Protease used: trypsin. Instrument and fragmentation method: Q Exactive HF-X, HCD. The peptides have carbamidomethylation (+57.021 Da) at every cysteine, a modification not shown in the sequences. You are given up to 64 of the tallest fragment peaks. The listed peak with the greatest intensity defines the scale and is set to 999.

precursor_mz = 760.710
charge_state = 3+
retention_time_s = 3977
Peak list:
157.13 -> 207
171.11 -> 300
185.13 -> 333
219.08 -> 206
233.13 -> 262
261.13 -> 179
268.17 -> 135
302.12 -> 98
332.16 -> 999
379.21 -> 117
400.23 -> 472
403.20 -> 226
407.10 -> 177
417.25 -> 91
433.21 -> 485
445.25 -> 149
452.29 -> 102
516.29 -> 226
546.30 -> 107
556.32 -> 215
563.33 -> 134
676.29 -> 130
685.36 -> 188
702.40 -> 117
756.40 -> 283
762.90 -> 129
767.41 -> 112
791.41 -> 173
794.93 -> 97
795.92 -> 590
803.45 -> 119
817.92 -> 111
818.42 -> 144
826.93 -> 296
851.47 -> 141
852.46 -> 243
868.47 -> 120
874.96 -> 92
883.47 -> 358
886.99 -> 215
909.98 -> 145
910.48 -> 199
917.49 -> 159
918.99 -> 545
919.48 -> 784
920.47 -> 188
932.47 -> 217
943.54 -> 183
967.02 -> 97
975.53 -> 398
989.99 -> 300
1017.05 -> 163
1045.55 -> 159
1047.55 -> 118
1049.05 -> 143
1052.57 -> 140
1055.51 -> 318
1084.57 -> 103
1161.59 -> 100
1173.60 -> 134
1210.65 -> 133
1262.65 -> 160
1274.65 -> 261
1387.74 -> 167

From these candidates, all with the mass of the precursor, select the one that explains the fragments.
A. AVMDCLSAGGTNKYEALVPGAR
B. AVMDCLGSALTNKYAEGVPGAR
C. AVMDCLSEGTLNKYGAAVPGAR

The answer is B, AVMDCLGSALTNKYAEGVPGAR. Matched fragment ions of the b and y series: 8 for A, 14 for B and 7 for C.

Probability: 99%
Peaks accounted for: {"171.11": "b2", "400.23": "y4", "407.10": "internal-MDC", "556.32": "y6", "685.36": "y7", "756.40": "y8", "767.41": "y15^2", "795.92": "y16^2", "852.46": "y17^2", "932.47": "y18^2", "989.99": "y19^2", "1047.55": "y10", "1055.51": "y20^2", "1161.59": "y11", "1262.65": "y12"}